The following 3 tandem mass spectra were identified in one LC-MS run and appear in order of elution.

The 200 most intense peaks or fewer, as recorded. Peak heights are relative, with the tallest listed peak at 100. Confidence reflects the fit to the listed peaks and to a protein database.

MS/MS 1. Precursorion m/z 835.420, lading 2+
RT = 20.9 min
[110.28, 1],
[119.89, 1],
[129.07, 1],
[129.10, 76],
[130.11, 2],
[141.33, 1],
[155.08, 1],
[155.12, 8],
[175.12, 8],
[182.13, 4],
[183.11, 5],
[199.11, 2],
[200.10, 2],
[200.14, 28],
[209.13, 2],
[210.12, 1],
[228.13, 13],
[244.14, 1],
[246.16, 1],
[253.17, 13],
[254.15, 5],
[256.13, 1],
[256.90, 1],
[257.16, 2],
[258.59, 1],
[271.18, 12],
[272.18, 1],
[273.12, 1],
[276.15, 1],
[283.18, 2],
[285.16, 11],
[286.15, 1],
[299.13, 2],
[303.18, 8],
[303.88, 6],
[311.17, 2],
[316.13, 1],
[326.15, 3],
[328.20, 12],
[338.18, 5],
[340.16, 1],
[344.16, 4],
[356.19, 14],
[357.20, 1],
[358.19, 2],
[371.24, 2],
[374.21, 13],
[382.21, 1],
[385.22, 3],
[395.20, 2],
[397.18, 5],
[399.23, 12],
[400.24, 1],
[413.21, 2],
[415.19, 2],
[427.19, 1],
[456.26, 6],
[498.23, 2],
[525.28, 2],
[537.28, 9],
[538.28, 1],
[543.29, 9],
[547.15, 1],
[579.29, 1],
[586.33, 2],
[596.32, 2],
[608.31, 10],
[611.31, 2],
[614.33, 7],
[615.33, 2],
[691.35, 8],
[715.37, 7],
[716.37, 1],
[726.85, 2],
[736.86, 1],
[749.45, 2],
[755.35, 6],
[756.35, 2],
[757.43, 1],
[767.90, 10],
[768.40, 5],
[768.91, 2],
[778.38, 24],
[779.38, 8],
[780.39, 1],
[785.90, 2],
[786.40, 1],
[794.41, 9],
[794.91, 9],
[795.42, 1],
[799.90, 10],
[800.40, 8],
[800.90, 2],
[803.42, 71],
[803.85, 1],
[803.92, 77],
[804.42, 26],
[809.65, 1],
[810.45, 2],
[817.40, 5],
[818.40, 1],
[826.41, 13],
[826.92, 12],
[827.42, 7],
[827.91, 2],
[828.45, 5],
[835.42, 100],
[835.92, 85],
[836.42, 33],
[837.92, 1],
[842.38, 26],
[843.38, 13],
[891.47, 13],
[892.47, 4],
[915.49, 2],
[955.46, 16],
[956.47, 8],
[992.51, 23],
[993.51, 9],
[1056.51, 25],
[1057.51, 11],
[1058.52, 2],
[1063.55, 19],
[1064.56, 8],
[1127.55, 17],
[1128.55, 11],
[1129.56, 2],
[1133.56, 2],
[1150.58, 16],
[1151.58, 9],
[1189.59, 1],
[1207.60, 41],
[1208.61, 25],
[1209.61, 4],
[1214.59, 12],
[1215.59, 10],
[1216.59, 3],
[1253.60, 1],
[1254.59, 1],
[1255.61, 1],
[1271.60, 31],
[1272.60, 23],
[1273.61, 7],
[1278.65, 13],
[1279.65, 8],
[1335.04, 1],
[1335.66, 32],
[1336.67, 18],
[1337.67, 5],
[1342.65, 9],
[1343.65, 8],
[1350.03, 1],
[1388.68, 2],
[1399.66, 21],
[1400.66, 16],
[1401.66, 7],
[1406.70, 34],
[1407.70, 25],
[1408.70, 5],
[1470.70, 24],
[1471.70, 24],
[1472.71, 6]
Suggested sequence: AKAGAGSATLSM[Oxidation]AYAGAR (prob. 0.99)
Modifications: oxidation on M12 | Molecular formula: C69H116N22O24S | Matched intensity: 85%
Explained peaks: 129.07 [internal AG] | 175.12 [y1] | 182.13 [b2-18] | 183.11 [b2-17] | 200.10 [internal AGA] | 200.14 [b2] | 246.16 [y2] | 253.17 [b3-18] | 254.15 [b3-17] | 257.16 [internal KAG] | 271.18 [b3] | 272.18 [b3 isotope] | 273.12 [internal GAGS] | 286.15 [y3-17] | 303.18 [y3] | 311.17 [b4-17] | 328.20 [b4] | 371.24 [a5] | 374.21 [y4] | 382.21 [b5-17] | 399.23 [b5] | 400.24 [b5 isotope] | 456.26 [b6] | 525.28 [b7-18] | 537.28 [y5] | 538.28 [y5 isotope] | 543.29 [b7] | 586.33 [a8] | 596.32 [b8-18] | 608.31 [y6] | 614.33 [b8] | 615.33 [b8 isotope] | 691.35 [y7-64] | 715.37 [b9] | 726.85 [y16-18^2] | 755.35 [y7] | 756.35 [y7 isotope] | 767.90 [y17-64^2] | 768.40 [y17-64^2 isotope] | 768.91 [y17-64^2 2nd isotope] | 778.38 [y8-64] | 779.38 [y8-64 isotope] | 780.39 [y8-64 2nd isotope] | 799.90 [y17^2] | 803.42 [parent-64^2] | 803.92 [parent-64^2 isotope] | 804.42 [parent-64^2 2nd isotope] | 810.45 [b10-18] | 826.41 [parent-18^2] | 826.92 [parent-18^2 isotope] | 827.42 [parent-18^2 2nd isotope] | 828.45 [b10] | 835.42 [parent^2] | 835.92 [parent^2 isotope] | 836.42 [parent^2 2nd isotope] | 842.38 [y8] | 843.38 [y8 isotope] | 891.47 [y9-64] | 892.47 [y9-64 isotope] | 915.49 [b11] | 955.46 [y9] | 956.47 [y9 isotope] | 992.51 [y10-64] | 993.51 [y10-64 isotope] | 1056.51 [y10] | 1057.51 [y10 isotope] | 1058.52 [y10 2nd isotope] | 1063.55 [y11-64] | 1064.56 [y11-64 isotope] | 1127.55 [y11] | 1128.55 [y11 isotope] | 1129.56 [y11 2nd isotope] | 1133.56 [b13] | 1150.58 [y12-64] | 1151.58 [y12-64 isotope] | 1207.60 [y13-64] | 1208.61 [y13-64 isotope] | 1209.61 [y13-64 2nd isotope] | 1214.59 [y12] | 1215.59 [y12 isotope] | 1216.59 [y12 2nd isotope] | 1253.60 [y13-18] | 1254.59 [y13-18 isotope] | 1255.61 [y13-18 2nd isotope] | 1271.60 [y13] | 1272.60 [y13 isotope] | 1273.61 [y13 2nd isotope] | 1278.65 [y14-64] | 1279.65 [y14-64 isotope] | 1335.66 [y15-64] | 1336.67 [y15-64 isotope] | 1337.67 [y15-64 2nd isotope] | 1342.65 [y14] | 1343.65 [y14 isotope] | 1399.66 [y15] | 1400.66 [y15 isotope] | 1401.66 [y15 2nd isotope] | 1406.70 [y16-64] | 1407.70 [y16-64 isotope] | 1408.70 [y16-64 2nd isotope] | 1470.70 [y16] | 1471.70 [y16 isotope] | 1472.71 [y16 2nd isotope]

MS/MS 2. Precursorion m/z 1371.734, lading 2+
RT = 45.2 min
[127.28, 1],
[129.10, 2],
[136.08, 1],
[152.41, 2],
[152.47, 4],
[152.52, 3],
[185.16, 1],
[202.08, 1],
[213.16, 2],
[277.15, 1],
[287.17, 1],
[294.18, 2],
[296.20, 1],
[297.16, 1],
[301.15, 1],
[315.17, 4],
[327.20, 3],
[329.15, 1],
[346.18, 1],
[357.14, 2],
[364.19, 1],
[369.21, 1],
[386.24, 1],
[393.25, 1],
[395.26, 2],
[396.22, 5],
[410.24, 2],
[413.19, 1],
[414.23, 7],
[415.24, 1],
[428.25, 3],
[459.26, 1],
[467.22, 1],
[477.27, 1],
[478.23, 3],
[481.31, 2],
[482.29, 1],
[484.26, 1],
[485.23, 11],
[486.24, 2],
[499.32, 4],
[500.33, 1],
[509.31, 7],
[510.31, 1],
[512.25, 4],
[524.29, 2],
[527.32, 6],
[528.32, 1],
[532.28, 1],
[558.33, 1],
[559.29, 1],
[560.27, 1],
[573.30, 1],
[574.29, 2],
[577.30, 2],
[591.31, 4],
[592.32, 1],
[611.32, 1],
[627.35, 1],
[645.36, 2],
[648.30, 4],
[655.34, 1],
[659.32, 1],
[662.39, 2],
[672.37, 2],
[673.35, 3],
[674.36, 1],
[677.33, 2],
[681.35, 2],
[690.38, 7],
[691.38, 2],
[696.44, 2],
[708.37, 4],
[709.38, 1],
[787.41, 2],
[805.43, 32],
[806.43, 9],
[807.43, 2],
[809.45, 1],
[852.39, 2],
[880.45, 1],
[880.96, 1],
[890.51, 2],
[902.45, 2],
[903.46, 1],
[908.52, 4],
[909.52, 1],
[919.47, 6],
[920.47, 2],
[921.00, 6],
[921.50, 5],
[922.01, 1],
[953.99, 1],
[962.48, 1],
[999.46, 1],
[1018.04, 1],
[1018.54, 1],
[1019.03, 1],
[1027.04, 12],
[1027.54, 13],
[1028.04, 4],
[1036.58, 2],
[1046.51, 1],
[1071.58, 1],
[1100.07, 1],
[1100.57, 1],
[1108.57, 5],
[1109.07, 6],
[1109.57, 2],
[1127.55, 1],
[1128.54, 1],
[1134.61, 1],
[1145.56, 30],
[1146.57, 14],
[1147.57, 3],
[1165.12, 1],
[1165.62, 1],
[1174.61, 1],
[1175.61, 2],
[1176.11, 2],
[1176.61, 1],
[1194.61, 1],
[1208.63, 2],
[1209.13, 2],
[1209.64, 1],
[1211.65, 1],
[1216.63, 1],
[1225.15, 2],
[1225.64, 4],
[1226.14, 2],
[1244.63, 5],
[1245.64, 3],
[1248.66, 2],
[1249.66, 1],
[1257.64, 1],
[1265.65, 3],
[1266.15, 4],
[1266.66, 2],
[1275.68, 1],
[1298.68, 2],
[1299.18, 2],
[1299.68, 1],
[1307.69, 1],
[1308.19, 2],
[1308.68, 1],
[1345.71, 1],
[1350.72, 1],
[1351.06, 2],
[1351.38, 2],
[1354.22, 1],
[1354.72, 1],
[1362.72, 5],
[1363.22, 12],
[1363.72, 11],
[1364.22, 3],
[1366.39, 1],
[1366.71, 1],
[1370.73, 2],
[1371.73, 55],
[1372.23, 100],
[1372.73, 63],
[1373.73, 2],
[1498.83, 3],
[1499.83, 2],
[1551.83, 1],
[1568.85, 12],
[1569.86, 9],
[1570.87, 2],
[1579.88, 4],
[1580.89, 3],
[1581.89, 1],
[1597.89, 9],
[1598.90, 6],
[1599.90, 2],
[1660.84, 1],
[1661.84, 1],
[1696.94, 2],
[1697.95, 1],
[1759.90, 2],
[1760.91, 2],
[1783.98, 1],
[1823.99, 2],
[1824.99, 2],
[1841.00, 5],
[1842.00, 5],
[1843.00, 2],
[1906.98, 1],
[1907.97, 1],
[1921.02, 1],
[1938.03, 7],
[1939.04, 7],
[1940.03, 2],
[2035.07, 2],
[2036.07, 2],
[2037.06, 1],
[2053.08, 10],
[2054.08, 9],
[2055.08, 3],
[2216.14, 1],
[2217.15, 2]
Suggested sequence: LVNSLYPDGSKPVKVPENPPSMVFK (prob. 0.99)
Modifications: none | Molecular formula: C126H200N30O36S | Matched intensity: 87%
Explained peaks: 129.10 [y1-18] | 136.08 [Imm-Y] | 185.16 [a2] | 202.08 [internal NS] | 213.16 [b2] | 277.15 [y2-17] | 294.18 [y2] | 297.16 [internal NSL-18] | 301.15 [internal VNS] | 315.17 [internal NSL] | 327.20 [b3] | 346.18 [internal SLY-18] | 357.14 [internal PDGS] | 364.19 [internal SLY] | 386.24 [a4] | 393.25 [y3] | 396.22 [b4-18] | 413.19 [internal PPSM] | 414.23 [b4] | 415.24 [b4 isotope] | 478.23 [internal NSLY] | 485.23 [internal PDGSK] | 486.24 [internal PDGSK isotope] | 499.32 [a5] | 500.33 [a5 isotope] | 509.31 [b5-18] | 510.31 [b5-18 isotope] | 512.25 [internal PPSMV] | 524.29 [y4] | 527.32 [b5] | 528.32 [b5 isotope] | 611.32 [y5] | 659.32 [internal PPSMVF] | 662.39 [a6] | 672.37 [b6-18] | 673.35 [b6-17] | 674.36 [b6-17 isotope] | 690.38 [b6] | 691.38 [b6 isotope] | 708.37 [y6] | 709.38 [y6 isotope] | 787.41 [y7-18] | 805.43 [y7] | 806.43 [y7 isotope] | 807.43 [y7 2nd isotope] | 902.45 [b8] | 903.46 [b8 isotope] | 919.47 [y8] | 920.47 [y8 isotope] | 921.00 [y17^2] | 921.50 [y17^2 isotope] | 922.01 [y17^2 2nd isotope] | 1018.04 [b19^2] | 1018.54 [b19^2 isotope] | 1027.04 [y19^2] | 1027.54 [y19^2 isotope] | 1028.04 [y19^2 2nd isotope] | 1046.51 [b10] | 1100.07 [y20-17^2] | 1100.57 [y20-17^2 isotope] | 1108.57 [y20^2] | 1109.07 [y20^2 isotope] | 1109.57 [y20^2 2nd isotope] | 1127.55 [y10-18] | 1128.54 [y10-17] | 1145.56 [y10] | 1146.57 [y10 isotope] | 1147.57 [y10 2nd isotope] | 1165.12 [y21^2] | 1165.62 [y21^2 isotope] | 1174.61 [b11] | 1175.61 [b22^2] | 1176.11 [b22^2 isotope] | 1176.61 [b22^2 2nd isotope] | 1208.63 [y22^2] | 1209.13 [y22^2 isotope] | 1209.64 [y22^2 2nd isotope] | 1216.63 [b23-17^2] | 1225.15 [b23^2] | 1225.64 [b23^2 isotope] | 1226.14 [b23^2 2nd isotope] | 1244.63 [y11] | 1245.64 [y11 isotope] | 1265.65 [y23^2] | 1266.15 [y23^2 isotope] | 1266.66 [y23^2 2nd isotope] | 1298.68 [b24^2] | 1299.18 [b24^2 isotope] | 1299.68 [b24^2 2nd isotope] | 1362.72 [parent-18^2] | 1363.22 [parent-17^2] | 1363.72 [parent-17^2 isotope] | 1364.22 [parent-17^2 2nd isotope] | 1371.73 [parent^2] | 1372.23 [parent^2 isotope] | 1372.73 [parent^2 2nd isotope] | 1498.83 [b14] | 1499.83 [b14 isotope] | 1551.83 [y14-17] | 1568.85 [y14] | 1569.86 [y14 isotope] | 1570.87 [y14 2nd isotope] | 1579.88 [b15-18] | 1580.89 [b15-18 isotope] | 1581.89 [b15-18 2nd isotope] | 1597.89 [b15] | 1598.90 [b15 isotope] | 1599.90 [b15 2nd isotope] | 1696.94 [y15] | 1697.95 [y15 isotope] | 1783.98 [y16] | 1823.99 [b17] | 1824.99 [b17 isotope] | 1841.00 [y17] | 1842.00 [y17 isotope] | 1843.00 [y17 2nd isotope] | 1938.03 [b18] | 1939.04 [b18 isotope] | 1940.03 [b18 2nd isotope] | 2035.07 [b19] | 2036.07 [b19 isotope] | 2037.06 [b19 2nd isotope] | 2053.08 [y19] | 2054.08 [y19 isotope] | 2055.08 [y19 2nd isotope] | 2216.14 [y20] | 2217.15 [y20 isotope]

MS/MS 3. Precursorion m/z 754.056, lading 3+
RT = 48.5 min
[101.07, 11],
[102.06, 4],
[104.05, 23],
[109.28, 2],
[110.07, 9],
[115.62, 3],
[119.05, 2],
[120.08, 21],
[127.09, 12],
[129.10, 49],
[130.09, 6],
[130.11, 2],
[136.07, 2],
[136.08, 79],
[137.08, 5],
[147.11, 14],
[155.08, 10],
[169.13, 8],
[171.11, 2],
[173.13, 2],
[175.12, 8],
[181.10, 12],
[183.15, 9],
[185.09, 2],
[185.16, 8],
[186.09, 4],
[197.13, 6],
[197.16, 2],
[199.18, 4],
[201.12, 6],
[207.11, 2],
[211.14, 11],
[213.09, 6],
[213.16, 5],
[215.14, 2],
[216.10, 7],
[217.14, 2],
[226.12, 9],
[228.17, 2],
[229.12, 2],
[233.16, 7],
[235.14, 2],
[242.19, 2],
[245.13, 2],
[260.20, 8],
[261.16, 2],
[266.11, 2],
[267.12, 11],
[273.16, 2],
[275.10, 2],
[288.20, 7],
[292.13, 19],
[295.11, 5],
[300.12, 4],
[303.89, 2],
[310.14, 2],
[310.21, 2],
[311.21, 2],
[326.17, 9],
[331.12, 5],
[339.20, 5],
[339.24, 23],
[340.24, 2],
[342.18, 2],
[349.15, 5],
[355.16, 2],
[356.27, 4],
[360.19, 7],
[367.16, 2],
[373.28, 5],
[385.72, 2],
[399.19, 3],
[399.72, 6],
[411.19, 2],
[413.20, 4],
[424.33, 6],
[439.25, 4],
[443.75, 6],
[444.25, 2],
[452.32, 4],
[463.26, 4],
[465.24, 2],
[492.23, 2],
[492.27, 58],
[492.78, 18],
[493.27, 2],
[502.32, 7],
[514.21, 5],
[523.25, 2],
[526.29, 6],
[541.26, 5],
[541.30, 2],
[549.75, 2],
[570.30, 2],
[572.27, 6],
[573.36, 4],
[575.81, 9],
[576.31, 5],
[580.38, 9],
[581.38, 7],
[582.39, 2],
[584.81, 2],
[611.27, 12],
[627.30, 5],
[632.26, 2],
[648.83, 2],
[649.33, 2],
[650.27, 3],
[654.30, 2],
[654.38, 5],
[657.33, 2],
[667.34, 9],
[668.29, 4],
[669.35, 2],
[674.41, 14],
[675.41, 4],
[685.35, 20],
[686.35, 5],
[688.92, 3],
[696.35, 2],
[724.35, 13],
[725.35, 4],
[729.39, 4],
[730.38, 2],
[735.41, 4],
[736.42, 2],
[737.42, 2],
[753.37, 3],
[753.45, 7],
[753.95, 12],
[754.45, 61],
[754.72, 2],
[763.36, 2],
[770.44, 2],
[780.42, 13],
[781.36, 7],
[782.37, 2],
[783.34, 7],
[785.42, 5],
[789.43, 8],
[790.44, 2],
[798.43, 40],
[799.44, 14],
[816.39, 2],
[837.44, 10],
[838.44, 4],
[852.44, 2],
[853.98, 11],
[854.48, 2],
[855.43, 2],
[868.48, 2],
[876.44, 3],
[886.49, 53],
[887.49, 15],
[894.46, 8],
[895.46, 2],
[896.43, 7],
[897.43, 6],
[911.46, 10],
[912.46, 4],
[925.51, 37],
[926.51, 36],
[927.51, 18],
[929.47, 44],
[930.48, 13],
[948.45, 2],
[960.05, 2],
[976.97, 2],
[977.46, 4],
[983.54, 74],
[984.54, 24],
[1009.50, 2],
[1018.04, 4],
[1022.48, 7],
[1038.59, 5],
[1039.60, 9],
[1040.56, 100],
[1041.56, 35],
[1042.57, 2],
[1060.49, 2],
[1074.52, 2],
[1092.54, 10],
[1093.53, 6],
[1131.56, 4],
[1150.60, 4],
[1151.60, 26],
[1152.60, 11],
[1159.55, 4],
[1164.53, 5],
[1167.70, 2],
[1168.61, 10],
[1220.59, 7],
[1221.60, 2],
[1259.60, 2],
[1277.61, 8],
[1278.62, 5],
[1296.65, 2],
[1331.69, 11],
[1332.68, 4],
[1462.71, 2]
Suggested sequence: GSKSPDLLMYQGPPDTAEIIK (prob. 0.99)
Modifications: none | Molecular formula: C100H162N24O33S | Matched intensity: 63%
Explained peaks: 101.07 [Imm-Q] | 102.06 [Imm-E] | 104.05 [Imm-M] | 127.09 [internal GP-28] | 129.10 [y1-18] | 130.09 [y1-17] | 130.11 [y1-18 isotope] | 136.08 [Imm-Y] | 137.08 [Imm-Y isotope] | 147.11 [y1] | 155.08 [internal GP] | 185.09 [internal SP] | 186.09 [internal QG] | 201.12 [internal DL-28] | 213.09 [internal PD] | 217.14 [internal LM-28] | 229.12 [internal DL] | 242.19 [y2-18] | 245.13 [internal LM] | 260.20 [y2] | 267.12 [internal MY-28] | 273.16 [b3] | 292.13 [internal YQ] | 295.11 [internal MY] | 300.12 [internal SPD] | 310.14 [internal PPD] | 326.17 [internal PDL] | 342.18 [b4-18] | 349.15 [internal YQG] | 360.19 [b4] | 367.16 [internal GPPD] | 373.28 [y3] | 399.72 [b8^2] | 411.19 [internal PPDT] | 413.20 [internal SPDL] | 439.25 [internal PDLL] | 443.75 [y8^2] | 444.25 [y8^2 isotope] | 465.24 [b9^2] | 492.27 [y9^2] | 492.78 [y9^2 isotope] | 493.27 [y9^2 2nd isotope] | 502.32 [y4] | 514.21 [internal PDTAE] | 570.30 [internal PDLLM] | 572.27 [b6] | 573.36 [y5] | 575.81 [y11-18^2] | 576.31 [y11-18^2 isotope] | 584.81 [y11^2] | 611.27 [internal PPDTAE] | 627.30 [internal PDTAEI] | 667.34 [b7-18] | 674.41 [y6] | 675.41 [y6 isotope] | 685.35 [b7] | 686.35 [b7 isotope] | 770.44 [a8] | 780.42 [b8-18] | 789.43 [y7] | 790.44 [y7 isotope] | 798.43 [b8] | 799.44 [b8 isotope] | 868.48 [y8-18] | 886.49 [y8] | 887.49 [y8 isotope] | 911.46 [b9-18] | 912.46 [b9-18 isotope] | 929.47 [b9] | 930.48 [b9 isotope] | 983.54 [y9] | 984.54 [y9 isotope] | 1040.56 [y10] | 1041.56 [y10 isotope] | 1042.57 [y10 2nd isotope] | 1074.52 [b10-18] | 1092.54 [b10] | 1093.53 [b10 isotope] | 1150.60 [y11-18] | 1151.60 [y11-17] | 1152.60 [y11-17 isotope] | 1168.61 [y11] | 1220.59 [b11] | 1221.60 [b11 isotope] | 1259.60 [b12-18] | 1277.61 [b12] | 1278.62 [b12 isotope] | 1331.69 [y12] | 1332.68 [y12 isotope] | 1462.71 [y13]

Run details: Sampled organism(s): Homo sapiens. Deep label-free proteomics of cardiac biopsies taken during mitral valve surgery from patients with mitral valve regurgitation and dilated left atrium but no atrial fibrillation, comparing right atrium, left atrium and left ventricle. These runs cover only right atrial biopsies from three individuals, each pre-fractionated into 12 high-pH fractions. Sample conditions: material: right atrium biopsy; clinical group: mitral valve regurgitation; fraction: 5. enzyme=trypsin. Instrument and fragmentation method: Q Exactive, HCD.